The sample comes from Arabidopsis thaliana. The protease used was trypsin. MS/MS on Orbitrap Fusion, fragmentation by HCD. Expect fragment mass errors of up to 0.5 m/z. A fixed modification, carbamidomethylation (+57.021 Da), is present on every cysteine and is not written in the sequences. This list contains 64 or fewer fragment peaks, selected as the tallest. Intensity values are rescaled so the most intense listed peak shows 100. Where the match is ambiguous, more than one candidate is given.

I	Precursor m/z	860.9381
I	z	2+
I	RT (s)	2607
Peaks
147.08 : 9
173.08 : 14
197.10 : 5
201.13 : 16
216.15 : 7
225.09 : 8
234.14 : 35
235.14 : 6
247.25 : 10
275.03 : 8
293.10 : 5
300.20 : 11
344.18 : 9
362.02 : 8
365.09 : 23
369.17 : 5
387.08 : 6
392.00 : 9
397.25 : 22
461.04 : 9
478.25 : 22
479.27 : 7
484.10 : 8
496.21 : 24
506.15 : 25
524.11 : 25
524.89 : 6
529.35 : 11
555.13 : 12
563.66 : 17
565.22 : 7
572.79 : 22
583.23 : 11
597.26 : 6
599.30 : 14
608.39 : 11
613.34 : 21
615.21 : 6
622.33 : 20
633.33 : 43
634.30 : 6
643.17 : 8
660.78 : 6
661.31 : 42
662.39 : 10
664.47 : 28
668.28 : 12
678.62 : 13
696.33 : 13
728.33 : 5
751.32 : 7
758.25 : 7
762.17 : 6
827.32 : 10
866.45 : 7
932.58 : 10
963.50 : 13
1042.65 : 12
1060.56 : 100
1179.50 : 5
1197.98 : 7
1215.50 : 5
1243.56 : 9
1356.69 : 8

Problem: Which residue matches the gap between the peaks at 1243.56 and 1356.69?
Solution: Gap of 113.13 observed, consistent with residue mass 113.08 for leucine or isoleucine (L/I).

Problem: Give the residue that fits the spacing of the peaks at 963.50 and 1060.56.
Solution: The residue matching the gap of 97.06 is proline (P), residue mass 97.05.

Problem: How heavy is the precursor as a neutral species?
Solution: The expression (m/z − 1.00728) × 2 evaluates to 1719.862 Da.

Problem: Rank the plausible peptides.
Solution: SLVSHHPPSDSVLMSK
Probability correct: 0.99
Runners-up: -

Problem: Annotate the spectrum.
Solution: y1 +K = 147.08, y2 +S = 234.14, y3 +M = 365.09, y4 +L = 478.25, y6 +SV = 664.47, y8 +SD = 866.45, y9 +P = 963.50, y10 +P = 1060.56, y11²⁺ +H = 599.30, b2 +SL = 201.13, b3 +V = 300.20, b4 +S = 387.08, b6 +HH = 661.31, b7 +P = 758.25, b10²⁺ +PSD = 529.35, b11²⁺ +S = 572.79, b12 +V = 1243.56, b12²⁺ = 622.33, b13 +L = 1356.69, y2-H2O = 216.15, y11-H2O = 1179.50, b4-H2O = 369.17, b5-H2O = 506.15, a2 = 173.08, a5 = 496.21, a6 = 633.33, y4+i = 479.27, b6+i = 662.39

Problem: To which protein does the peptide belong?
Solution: Transcription factor SPATULA (SPT, Q9FUA4), residues 94 to 109 (other genes whose proteins hold it: 2).